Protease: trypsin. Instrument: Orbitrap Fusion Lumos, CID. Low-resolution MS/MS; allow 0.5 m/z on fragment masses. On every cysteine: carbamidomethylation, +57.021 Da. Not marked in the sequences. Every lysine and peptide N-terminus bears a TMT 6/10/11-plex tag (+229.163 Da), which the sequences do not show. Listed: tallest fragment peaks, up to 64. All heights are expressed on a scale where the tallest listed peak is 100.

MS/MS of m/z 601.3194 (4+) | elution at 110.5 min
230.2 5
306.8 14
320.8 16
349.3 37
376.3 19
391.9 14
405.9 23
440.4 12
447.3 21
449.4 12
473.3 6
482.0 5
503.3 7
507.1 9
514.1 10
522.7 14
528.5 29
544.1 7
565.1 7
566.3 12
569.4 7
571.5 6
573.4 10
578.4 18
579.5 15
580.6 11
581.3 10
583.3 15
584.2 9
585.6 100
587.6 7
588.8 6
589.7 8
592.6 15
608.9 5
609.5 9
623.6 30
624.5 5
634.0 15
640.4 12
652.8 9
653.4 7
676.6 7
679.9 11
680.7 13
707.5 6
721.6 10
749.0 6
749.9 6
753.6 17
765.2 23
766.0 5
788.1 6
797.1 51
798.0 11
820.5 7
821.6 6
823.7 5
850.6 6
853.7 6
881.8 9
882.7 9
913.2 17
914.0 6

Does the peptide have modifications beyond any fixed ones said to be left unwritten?
Yes (oxidation on M8).

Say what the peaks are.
[(797.1, "y12++"), (349.3, "b5++"), (623.6, "y9++"), (528.5, "b13+++"), (405.9, "b6++"), (447.3, "y2"), (376.3, "y1"), (578.4, "y3"), (913.2, "b15++"), (753.6, "y11++"), (320.8, "b4++"), (449.4, "b7++"), (566.3, "b14+++"), (640.4, "b4"), (679.9, "y10++"), (820.5, "y5"), (503.3, "b3"), (853.7, "y13++"), (707.5, "y4")]

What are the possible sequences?
EGSHGLSM(+15.99)LGRPDIEMAK - 0.99

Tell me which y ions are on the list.
y1, y2, y3, y4, y5, y9, y10, y11, y12 and y13.

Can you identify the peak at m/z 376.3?
The signal at m/z 376.3 is annotated y1: the last residue (K), charge 1+.